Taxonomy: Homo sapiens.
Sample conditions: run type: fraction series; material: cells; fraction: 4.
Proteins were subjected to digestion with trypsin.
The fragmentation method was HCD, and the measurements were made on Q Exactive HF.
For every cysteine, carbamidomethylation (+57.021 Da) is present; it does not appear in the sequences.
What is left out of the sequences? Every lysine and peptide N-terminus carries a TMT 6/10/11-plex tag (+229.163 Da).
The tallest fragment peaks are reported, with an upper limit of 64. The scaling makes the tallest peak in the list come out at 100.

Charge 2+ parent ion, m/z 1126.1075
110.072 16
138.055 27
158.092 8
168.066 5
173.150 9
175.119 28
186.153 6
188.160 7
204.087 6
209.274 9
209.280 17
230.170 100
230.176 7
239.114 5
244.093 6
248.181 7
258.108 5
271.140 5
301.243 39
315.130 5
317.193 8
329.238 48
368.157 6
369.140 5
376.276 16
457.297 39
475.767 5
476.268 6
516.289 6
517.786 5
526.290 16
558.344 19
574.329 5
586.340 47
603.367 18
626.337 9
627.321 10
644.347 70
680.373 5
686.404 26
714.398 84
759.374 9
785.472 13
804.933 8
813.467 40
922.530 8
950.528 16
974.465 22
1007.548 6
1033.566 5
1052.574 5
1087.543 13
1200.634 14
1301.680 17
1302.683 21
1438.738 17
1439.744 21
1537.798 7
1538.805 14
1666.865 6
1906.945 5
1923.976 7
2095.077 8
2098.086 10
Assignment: VQEQVHTLLSQDQAQAAR (99%)
Mods: only the fixed ones | Molecular formula: C92[13C]4H160N29[15N]O32 | Theoretical neutral mass: 2250.1919 Da | Mass error: +3.8 ppm | Protein: Cytoskeleton-associated protein 4 (CKAP4, Q07065) | Location: 506-523 | Protein's organism: Homo sapiens
Fragment ions:
* 175.119 = y1
* 317.193 = y3
* 516.289 = y5
* 644.347 = y6
* 759.374 = y7
* 974.465 = y9
* 1087.543 = y10
* 1200.634 = y11
* 1301.680 = y12
* 1438.738 = y13
* 1537.798 = y14
* 329.238 = b1
* 457.297 = b2
* 586.340 = b3
* 714.398 = b4
* 813.467 = b5
* 950.528 = b6
* 158.092 = y1-NH3
* 627.321 = y6-NH3
* 1033.566 = b7-H2O
* 301.243 = a1
* 558.344 = a3
* 686.404 = a4
* 785.472 = a5
* 922.530 = a6
* 239.114 = int(HT)
* 244.093 = int(QD)
* 258.108 = int(QE)
* 271.140 = int(AQA)
* 315.130 = int(DQA)
* 110.072 = imm. H
* 230.170 = tag ion
* 1302.683 = y12 13C
* 1439.744 = y13 13C